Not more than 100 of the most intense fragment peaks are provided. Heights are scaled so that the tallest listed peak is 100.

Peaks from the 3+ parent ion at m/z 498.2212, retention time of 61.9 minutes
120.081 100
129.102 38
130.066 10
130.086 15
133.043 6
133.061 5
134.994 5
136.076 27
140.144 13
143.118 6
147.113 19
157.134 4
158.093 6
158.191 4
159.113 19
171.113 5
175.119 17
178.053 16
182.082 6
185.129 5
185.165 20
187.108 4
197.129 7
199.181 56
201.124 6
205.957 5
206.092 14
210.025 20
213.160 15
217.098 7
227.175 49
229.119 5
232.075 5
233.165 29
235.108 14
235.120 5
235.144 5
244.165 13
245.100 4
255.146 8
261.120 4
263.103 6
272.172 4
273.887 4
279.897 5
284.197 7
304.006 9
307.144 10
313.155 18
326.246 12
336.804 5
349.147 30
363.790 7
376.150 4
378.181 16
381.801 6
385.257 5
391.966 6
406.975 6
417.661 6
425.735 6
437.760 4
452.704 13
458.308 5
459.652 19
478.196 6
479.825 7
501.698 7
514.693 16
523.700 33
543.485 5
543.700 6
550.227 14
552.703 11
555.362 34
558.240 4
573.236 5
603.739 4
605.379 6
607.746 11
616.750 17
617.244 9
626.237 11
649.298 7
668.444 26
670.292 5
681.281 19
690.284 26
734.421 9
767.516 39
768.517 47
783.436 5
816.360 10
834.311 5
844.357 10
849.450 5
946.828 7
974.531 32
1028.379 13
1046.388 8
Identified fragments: no ion series assigned
Candidates, best first: unidentified
Observed mass: 1491.642 Da

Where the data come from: This one is from Homo sapiens. Recorded for this sample: material: oocyte (single cell); time: germinal vesicle stage; treatment: none (immature). Proteins were proteolysed with trypsin. Measured on Q Exactive HF (HCD).